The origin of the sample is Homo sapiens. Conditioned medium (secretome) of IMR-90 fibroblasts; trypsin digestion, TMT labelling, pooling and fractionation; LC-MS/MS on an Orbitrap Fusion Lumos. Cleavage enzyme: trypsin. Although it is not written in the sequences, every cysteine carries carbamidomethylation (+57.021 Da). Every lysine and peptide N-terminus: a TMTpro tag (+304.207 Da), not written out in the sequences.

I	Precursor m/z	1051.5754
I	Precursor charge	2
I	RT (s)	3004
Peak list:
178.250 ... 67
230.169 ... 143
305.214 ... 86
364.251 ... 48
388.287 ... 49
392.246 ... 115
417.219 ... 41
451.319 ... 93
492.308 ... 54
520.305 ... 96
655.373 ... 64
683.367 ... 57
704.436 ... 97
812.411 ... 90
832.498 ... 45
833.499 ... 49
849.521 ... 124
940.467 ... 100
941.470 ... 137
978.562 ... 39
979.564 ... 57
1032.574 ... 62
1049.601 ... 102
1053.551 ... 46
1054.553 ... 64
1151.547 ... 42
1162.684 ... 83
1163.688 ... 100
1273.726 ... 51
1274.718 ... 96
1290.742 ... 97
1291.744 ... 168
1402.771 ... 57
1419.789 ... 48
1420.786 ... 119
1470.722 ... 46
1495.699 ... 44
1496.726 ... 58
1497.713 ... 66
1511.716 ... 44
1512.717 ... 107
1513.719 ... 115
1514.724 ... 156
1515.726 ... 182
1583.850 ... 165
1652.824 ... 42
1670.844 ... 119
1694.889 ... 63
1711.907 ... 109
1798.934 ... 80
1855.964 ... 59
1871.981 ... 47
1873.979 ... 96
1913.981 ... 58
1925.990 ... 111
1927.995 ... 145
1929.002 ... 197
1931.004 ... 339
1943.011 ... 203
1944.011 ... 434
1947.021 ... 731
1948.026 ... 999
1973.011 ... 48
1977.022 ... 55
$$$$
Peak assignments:
305.214	intact tag
364.251	a1
392.246	b1
451.319	y1
492.308	a2
520.305	b2
655.373	a3
683.367	b3
704.436	y3-NH3
812.411	b4
832.498	y4-NH3
849.521	y4
940.467	b5
978.562	y5
1032.574	y6-NH3
1049.601	y6
1053.551	b6
1162.684	y7
1163.688	y7 iso1
1273.726	y8-NH3
1290.742	y8
1402.771	y9-NH3
1419.789	y9
Putative IDs: {"SQYEQLAEQNRK": 0.99}
Calculated monoisotopic mass: 2101.1413 Da
Share of listed intensity explained: 23%
From protein: Keratin, type I cytoskeletal 10 (KRT10, P13645)
Position in protein: 323-334
Measured neutral mass: 2101.136 Da